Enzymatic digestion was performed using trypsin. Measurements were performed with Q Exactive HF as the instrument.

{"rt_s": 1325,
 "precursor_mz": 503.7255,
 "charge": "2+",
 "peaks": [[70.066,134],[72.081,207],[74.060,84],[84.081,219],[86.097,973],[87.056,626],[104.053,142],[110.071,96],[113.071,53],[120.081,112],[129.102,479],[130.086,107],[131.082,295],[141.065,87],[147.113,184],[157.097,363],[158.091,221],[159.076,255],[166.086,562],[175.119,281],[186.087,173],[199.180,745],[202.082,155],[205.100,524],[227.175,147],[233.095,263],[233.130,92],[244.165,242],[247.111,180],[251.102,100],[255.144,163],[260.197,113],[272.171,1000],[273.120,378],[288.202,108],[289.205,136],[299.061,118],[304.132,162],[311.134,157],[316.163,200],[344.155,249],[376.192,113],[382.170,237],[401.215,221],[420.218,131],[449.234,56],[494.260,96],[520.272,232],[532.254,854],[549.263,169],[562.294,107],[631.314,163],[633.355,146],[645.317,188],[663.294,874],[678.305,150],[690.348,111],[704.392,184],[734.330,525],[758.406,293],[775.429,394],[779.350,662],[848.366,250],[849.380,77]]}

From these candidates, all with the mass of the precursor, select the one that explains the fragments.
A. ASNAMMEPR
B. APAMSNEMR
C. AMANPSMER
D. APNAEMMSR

Answer: A

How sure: 99%
Peak assignments: [(272.171, "y2"), (663.294, "y5"), (532.254, "y4"), (87.056, "imm N"), (734.330, "y6"), (273.120, "b3"), (131.082, "a2"), (175.119, "y1"), (159.076, "b2"), (848.366, "y7"), (344.155, "b4"), (158.091, "y1-NH3"), (401.215, "y3"), (316.163, "a4"), (255.144, "y2-NH3"), (104.053, "imm M"), (70.066, "imm P"), (141.065, "b2-H2O")]
Looks chimeric with: LITEEASSR (2+), giving b2 227.175, y4 420.218, y5 549.263, y6 678.305, y7 779.350